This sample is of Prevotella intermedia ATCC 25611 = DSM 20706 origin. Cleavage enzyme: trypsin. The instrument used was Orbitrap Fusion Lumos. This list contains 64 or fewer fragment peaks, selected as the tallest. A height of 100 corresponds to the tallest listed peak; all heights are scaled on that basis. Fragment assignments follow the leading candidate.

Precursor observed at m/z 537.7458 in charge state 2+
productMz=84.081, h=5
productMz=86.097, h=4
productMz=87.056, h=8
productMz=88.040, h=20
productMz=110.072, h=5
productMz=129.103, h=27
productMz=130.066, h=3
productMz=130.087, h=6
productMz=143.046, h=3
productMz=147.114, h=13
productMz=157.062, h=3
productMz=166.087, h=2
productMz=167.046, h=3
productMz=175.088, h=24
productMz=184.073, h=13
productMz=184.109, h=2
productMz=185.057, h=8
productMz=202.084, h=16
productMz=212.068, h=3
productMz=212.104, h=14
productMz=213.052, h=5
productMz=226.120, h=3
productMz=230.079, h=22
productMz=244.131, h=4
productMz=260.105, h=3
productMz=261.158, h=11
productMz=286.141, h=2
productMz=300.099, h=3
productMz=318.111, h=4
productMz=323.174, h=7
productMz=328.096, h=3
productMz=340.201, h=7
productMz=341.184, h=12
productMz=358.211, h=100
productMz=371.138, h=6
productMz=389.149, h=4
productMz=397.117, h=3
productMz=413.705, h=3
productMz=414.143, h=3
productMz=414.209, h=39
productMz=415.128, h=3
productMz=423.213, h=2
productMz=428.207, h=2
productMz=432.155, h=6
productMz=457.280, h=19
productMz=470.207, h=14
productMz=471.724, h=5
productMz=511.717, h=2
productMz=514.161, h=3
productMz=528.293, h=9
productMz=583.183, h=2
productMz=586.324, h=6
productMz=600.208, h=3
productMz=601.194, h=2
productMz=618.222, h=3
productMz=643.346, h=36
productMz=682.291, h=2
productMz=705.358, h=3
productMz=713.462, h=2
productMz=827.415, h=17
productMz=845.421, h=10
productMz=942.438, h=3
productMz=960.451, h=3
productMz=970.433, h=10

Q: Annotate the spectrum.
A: {"147.114": "y1 +K", "261.158": "y2 +N", "358.211": "y3 +P", "457.280": "y4 +V", "586.324": "y5 +E", "643.346": "y6 +G", "845.421": "y7 +W(ox)", "423.213": "y7^2+", "960.451": "y8 +D", "230.079": "b2 +ND", "432.155": "b3 +W(ox)", "618.222": "b5 +GE", "129.103": "y1-H2O", "130.087": "y1-NH3", "244.131": "y2-NH3", "340.201": "y3-H2O", "341.184": "y3-NH3", "827.415": "y7-H2O", "414.209": "y7-H2O^2+", "942.438": "y8-H2O", "471.724": "y8-H2O^2+", "212.068": "b2-H2O", "213.052": "b2-NH3", "414.143": "b3-H2O", "415.128": "b3-NH3", "600.208": "b5-H2O", "601.194": "b5-NH3", "87.056": "a1", "202.084": "a2", "184.109": "int PN-CO", "212.104": "int PN", "260.105": "int W(ox)G", "286.141": "int GEV", "318.111": "int DW(ox)", "371.138": "int W(ox)GE-H2O", "389.149": "int W(ox)GE", "84.081": "imm K-NH3", "88.040": "imm D"}

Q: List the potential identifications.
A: NDW(ox)GEVPNK
How sure: good